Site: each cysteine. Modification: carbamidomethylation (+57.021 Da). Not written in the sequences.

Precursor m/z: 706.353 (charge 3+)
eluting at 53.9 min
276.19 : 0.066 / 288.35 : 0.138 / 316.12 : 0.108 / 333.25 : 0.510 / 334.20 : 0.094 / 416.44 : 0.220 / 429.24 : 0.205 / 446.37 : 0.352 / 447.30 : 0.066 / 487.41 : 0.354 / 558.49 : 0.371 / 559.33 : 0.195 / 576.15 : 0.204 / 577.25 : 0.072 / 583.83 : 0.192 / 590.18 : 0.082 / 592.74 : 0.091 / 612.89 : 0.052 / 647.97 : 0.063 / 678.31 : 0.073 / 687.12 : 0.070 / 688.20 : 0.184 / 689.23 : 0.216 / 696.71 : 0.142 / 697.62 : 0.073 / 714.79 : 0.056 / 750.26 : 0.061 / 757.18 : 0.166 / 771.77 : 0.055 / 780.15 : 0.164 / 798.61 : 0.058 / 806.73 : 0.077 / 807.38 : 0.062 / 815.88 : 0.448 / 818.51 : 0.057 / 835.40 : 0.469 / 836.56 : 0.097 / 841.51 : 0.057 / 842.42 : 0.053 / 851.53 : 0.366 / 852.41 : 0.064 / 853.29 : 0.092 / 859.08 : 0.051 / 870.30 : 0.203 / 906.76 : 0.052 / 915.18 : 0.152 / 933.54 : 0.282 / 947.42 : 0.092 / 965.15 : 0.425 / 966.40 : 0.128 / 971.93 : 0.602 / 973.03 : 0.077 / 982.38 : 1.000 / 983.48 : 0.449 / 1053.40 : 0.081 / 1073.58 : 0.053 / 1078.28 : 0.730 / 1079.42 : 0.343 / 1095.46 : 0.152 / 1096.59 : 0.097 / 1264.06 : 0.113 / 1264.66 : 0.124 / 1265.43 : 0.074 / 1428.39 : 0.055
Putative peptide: NQSAQDIINSIDEMAAQIR
ID confidence: 99%
Calculated mass: 2116.0219 Da | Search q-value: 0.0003 | Observed mass: 2116.037 Da
Annotated peaks:
288.35	y(2)
416.44	y(3)
487.41	y(4)
558.49	y(5)
583.83	b(11)-18(2+)
592.74	b(11)(2+)
689.23	y(6)
714.79	b(13)(2+)
815.88	b(15)(2+)
818.51	y(7)
851.53	b(16)(2+)
859.08	y(15)(2+)
870.30	b(8)
933.54	y(8)
971.93	b(18)(2+)

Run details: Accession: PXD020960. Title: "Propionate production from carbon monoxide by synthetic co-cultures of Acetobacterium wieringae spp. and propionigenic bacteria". The study covers Acetobacterium wieringae and Anaerotignum neopropionicum DSM 3847. Conditions of this sample: strain: Acetobacterium wieringae strain JM + Anaerotignum neopropionicum DSM 3847; material: cell pellet; treatment: carbon monoxide with 20 mM acetate; medium: basal medium with 1 mM formate, 0.1 g/L yeast extract, 20 mM acetate, CO/N2/CO2 (50:30:20) headspace; time: day 4; extract: SDS lysate, in-gel trypsin digest; fraction: gel slice 1. enzyme=trypsin. Recorded with CID fragmentation (instrument: LTQ Orbitrap). Low-resolution MS/MS; allow 0.5 m/z on fragment masses.